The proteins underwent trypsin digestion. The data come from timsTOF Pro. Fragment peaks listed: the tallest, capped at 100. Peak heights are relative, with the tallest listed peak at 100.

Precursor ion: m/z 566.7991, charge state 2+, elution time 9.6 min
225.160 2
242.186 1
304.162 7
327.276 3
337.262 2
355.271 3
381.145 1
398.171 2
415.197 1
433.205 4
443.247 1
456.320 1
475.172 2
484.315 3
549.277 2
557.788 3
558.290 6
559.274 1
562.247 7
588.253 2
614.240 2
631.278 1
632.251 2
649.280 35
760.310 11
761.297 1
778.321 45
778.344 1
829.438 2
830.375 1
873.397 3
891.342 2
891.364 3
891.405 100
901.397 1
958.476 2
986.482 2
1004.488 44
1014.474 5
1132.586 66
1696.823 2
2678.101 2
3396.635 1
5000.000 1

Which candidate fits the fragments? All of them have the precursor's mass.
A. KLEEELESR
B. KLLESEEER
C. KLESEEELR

B - KLLESEEER.

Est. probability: 0.99
Annotated peaks: 225.160: b(2)-17 | 242.186: b(2) | 304.162: y(2) | 327.276: a(3) | 337.262: b(3)-18 | 355.271: b(3) | 415.197: y(3)-18 | 433.205: y(3) | 456.320: a(4) | 484.315: b(4) | 557.788: p-18^2+ | 558.290: p-17^2+ | 562.247: y(4) | 631.278: y(5)-18 | 632.251: y(5)-17 | 649.280: y(5) | 760.310: y(6)-18 | 761.297: y(6)-17 | 778.321: y(6) | 829.438: b(7) | 873.397: y(7)-18 | 891.405: y(7) | 958.476: b(8) | 986.482: y(8)-18 | 1004.488: y(8) | 1132.586: p